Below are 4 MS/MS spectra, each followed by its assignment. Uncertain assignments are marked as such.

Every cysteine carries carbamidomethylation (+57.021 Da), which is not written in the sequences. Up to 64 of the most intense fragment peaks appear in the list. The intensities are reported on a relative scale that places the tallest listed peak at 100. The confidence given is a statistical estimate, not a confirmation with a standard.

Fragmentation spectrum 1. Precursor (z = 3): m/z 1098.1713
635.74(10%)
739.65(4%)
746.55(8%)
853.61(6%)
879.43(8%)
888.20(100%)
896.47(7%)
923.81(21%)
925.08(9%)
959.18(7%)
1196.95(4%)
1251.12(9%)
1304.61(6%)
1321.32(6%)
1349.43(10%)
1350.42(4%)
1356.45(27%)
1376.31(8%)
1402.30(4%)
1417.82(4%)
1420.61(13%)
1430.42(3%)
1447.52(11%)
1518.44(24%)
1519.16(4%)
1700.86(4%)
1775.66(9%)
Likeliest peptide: none found

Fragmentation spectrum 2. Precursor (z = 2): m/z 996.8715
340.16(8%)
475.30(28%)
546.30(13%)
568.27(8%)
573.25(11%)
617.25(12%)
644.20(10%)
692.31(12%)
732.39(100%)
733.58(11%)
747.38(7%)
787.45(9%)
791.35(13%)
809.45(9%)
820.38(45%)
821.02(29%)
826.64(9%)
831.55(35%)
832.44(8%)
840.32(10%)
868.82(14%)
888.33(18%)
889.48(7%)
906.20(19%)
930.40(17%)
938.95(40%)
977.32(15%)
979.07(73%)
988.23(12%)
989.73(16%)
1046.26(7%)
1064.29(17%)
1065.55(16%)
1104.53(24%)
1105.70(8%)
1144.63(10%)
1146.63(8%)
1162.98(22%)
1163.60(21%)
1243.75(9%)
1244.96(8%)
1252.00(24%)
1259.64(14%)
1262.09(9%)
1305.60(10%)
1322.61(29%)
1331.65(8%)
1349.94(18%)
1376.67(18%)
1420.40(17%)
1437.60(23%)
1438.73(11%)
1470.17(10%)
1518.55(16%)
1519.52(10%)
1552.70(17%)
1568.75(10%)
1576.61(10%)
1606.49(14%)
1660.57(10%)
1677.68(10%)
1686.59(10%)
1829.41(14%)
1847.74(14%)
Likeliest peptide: none found

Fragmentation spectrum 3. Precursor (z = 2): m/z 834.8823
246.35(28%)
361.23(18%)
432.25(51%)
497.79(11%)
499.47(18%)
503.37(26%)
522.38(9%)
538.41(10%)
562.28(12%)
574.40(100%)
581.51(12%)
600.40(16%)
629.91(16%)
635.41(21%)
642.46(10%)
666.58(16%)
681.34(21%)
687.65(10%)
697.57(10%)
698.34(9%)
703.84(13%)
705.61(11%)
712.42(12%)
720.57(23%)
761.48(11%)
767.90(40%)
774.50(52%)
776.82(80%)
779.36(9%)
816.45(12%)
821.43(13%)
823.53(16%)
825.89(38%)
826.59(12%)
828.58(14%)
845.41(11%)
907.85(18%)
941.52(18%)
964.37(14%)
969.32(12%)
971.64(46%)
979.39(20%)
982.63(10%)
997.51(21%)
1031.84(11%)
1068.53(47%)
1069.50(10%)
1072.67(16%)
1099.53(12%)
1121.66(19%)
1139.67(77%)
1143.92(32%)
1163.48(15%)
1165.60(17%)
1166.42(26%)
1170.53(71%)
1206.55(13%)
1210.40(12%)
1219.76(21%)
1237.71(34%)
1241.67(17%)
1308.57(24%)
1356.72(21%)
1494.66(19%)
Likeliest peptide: no reliable match

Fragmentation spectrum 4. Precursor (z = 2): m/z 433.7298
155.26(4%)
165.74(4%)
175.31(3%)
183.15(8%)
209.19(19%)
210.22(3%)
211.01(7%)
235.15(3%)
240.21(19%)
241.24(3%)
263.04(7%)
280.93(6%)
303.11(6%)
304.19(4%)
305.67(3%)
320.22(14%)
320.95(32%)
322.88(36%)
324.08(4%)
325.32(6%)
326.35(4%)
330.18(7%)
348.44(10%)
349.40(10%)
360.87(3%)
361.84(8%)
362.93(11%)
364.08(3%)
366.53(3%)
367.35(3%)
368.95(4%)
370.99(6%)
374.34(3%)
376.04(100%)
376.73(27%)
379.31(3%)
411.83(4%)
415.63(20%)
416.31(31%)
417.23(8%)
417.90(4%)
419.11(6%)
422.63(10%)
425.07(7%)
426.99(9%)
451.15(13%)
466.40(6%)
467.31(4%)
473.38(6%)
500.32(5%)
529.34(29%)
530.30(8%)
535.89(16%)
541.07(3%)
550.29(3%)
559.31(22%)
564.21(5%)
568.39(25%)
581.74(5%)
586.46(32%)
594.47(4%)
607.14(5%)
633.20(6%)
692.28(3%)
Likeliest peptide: no reliable match

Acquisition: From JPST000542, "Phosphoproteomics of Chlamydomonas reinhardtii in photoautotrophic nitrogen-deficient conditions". Phosphopeptide-enriched digests of Chlamydomonas cells analysed by LC-MS/MS on an LTQ Orbitrap. Sample conditions: organism: Chlamydomonas reinhardtii; material: cells; genotype: tar1-1 mutant; medium: photoautotrophic, nitrogen-deficient, air with 5% CO2. The protein sample was treated with trypsin for digestion. The instrument was LTQ Orbitrap. Fragment m/z values are accurate only to about 0.5.